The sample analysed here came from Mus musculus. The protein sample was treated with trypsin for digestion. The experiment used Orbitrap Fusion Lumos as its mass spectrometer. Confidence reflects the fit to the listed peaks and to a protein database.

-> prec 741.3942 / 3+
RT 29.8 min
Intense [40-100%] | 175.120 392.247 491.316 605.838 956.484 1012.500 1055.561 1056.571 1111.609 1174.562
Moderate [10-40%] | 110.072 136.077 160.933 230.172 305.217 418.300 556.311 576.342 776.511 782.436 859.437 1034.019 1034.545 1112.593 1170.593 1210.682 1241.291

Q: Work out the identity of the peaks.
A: 175.120: y1, 1111.609: y6, 556.311: y6^2+, 1210.682: y7, 605.838: y7^2+, 392.247: b1, 491.316: b2, 782.436: b4, 1012.500: b6, 136.077: Imm-Y, 305.217: whole tag

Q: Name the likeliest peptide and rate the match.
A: [TMTpro]-SVQYDDVPEYK[TMTpro]DR
Confidence: 0.99

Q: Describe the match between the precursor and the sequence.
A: The m/z should be 741.3910 in theory, so the error is +4.3 ppm.

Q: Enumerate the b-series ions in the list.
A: b1, b2, b4 and b6.